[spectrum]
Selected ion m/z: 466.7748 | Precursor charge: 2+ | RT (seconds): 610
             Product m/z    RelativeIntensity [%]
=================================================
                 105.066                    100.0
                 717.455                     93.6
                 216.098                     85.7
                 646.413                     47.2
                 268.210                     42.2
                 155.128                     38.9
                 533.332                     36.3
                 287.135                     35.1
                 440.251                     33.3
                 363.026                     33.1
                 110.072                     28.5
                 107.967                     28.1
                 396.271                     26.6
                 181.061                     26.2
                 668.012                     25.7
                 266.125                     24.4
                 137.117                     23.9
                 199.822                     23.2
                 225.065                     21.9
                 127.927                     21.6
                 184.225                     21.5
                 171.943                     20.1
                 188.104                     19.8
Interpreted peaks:
m/z 155.128: y1 +K[Label:13C(6)15N(2)]
m/z 268.210: y2 +L
m/z 396.271: y3 +Q
m/z 533.332: y4 +H
m/z 646.413: y5 +I
m/z 717.455: y6 +A
m/z 216.098: b2 +SQ
m/z 287.135: b3 +A
m/z 137.117: y1-H2O
m/z 188.104: a2
m/z 266.125: int HQ
m/z 110.072: immonium H
Interpretation: SQAIHQLK[Label:13C(6)15N(2)]
P(correct): 0.99
PTMs: a heavy SILAC label on K8
Monoisotopic mass: 931.5331 Da
Precursor mass error: +2.1 ppm
Explained intensity: 59%
Bonds covered: 6 of 7
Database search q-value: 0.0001
Taxon: Homo sapiens
Order not shown by the fragments: S1-Q2

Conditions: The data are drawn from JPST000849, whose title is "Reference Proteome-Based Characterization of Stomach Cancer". Species of origin: Homo sapiens. Experimental condition: strain: MKN-74; material: cells; health: stomach cancer; fraction: fraction 7. Protease: trypsin. Peptides were fragmented with HCD and the spectra were recorded on Q Exactive.